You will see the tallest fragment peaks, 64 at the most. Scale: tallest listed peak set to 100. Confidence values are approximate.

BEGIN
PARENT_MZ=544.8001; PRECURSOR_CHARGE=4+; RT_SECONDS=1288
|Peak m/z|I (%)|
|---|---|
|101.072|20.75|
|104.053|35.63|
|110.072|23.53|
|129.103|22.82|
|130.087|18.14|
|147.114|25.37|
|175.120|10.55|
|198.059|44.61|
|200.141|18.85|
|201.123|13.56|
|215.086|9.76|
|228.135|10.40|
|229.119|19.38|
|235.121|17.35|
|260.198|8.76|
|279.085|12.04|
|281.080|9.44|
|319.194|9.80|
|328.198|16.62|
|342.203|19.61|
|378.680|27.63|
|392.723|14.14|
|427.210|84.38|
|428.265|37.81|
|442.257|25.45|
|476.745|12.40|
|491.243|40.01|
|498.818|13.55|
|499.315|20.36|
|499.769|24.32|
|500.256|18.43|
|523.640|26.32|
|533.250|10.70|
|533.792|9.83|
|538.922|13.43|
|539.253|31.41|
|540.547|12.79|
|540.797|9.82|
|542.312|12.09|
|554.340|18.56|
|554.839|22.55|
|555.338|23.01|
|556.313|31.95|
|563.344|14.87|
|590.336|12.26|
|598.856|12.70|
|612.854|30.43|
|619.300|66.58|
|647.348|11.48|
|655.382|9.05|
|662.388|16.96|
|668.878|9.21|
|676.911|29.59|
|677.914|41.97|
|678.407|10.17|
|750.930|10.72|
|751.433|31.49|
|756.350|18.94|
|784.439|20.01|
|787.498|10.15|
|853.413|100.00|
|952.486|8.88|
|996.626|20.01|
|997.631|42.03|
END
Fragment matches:
mz,ion
175.120,y1 +R
491.243,y4 +ANM
619.300,y5 +Q
756.350,y6 +H
378.680,y6^2
853.413,y7 +P
427.210,y7^2
952.486,y8 +V
476.745,y8^2
647.348,y11^2 +DLL
655.382,b6
328.198,b6^2
784.439,b7 +E
392.723,b7^2
442.257,b8^2 +V
499.769,b9^2 +D
556.313,b10^2 +L
612.854,b11^2 +L
662.388,b12^2 +V
319.194,b6-H2O^2
101.072,a2
540.547,precursor-NH3^4
201.123,internal EV-CO
229.119,internal EV
235.121,internal PH
342.203,internal DLL
104.053,imm M
110.072,imm H
540.797,precursor-NH3^4 M+1
Interpretation: AGLRKEEVDLLVPHQANMR, probability 99%
Elemental formula: C93H158N30O28S
Theoretical neutral mass: 2175.1583 Da
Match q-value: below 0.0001
Observed mass: 2175.171 Da

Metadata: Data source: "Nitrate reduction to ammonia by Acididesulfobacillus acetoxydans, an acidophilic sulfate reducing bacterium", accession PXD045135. Sampled organism(s): Acididesulfobacillus acetoxydans. Recorded for this sample: strain: DSM 29876; material: cells; medium: anoxic basal medium with glycerol and yeast extract; time: mid-exponential phase; treatment: nitrate as electron acceptor (20 mM nitrate). The proteins had been digested by trypsin. Fragmentation by HCD; spectra measured on Orbitrap Exploris 480.